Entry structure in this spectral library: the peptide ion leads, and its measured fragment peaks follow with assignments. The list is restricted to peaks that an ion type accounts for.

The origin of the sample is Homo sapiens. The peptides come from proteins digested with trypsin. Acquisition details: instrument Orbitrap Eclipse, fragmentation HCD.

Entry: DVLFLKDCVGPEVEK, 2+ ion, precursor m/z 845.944
1) 120.080[17] Imm-F
2) 129.101[69] y1-18
3) 130.086[20] y1-17
4) 147.113[24] y1
5) 187.108[59] a2
6) 215.102[86] b2
7) 227.104[15] PE internal
8) 233.165[20] LF-28 internal
9) 258.146[21] y2-18
10) 261.158[22] LF internal
11) 276.155[28] y2
12) 284.126[15] GPE internal
13) 328.187[100] b3
14) 375.223[19] y3
15) 475.257[55] b4
16) 588.332[11] b5
17) 601.309[26] y5
18) 658.339[45] y6
19) 682.360[15] y12^2
20) 738.896[18] y13^2
21) 739.390[18] y7-18
22) 860.411[29] y8
23) 975.447[54] y9
24) 1103.547[61] y10
25) 1216.622[41] y11
26) 1363.672[25] y12
Chance of being right: 99%

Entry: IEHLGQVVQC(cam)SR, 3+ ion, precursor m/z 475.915
1) 158.092[6] y1-17
2) 175.119[22] y1
3) 262.151[8] y2
4) 267.113[10] y4-17^2
5) 339.686[7] b6^2
6) 380.196[20] b3
7) 389.217[6] b7^2
8) 422.184[29] y3
9) 436.230[6] HLGQ internal
10) 493.280[9] b4
11) 532.231[10] y4-18
12) 533.219[21] y4-17
13) 550.246[100] y4
14) 649.311[42] y5
15) 678.360[49] b6
16) 777.425[47] b7
Chance of being right: 99%